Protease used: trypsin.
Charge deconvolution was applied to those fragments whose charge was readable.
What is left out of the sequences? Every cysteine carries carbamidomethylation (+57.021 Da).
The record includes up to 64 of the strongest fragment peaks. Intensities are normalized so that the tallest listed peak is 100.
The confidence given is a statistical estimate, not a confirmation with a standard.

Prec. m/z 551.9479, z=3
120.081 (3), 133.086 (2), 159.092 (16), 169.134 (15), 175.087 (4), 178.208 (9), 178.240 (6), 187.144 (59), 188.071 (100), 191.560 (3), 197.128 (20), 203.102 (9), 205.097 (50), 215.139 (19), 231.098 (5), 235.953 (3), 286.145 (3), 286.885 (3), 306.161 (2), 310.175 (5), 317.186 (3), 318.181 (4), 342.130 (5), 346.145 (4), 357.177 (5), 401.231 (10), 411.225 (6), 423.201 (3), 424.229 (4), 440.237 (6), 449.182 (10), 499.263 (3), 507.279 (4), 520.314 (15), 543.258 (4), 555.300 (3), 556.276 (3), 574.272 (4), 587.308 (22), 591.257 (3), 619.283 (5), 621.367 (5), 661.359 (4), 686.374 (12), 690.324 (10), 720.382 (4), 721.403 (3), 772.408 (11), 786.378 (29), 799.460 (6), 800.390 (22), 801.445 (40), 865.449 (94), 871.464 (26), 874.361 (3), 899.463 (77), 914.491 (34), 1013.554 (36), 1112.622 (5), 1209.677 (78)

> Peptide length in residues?
A total of 14 residues.

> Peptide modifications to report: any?
Yes, the following: oxidation on M9.

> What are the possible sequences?
  FWDVAAVPM(+15.99)TPLYK - 98%

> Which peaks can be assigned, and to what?
F immonium 120.08
W immonium 159.09
a2 306.16
y2 310.18
y7-H2O^2+ 424.23
b3 449.18
y4 520.31
b5 619.28
y5 621.37
b6 690.32
y7-CH4SO 801.45
y7 865.45

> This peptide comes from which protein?
Lethal(2) giant larvae protein isoform X1 (LOC113492109, A0A7E5VAA9, Trichoplusia ni), residues 463 to 476.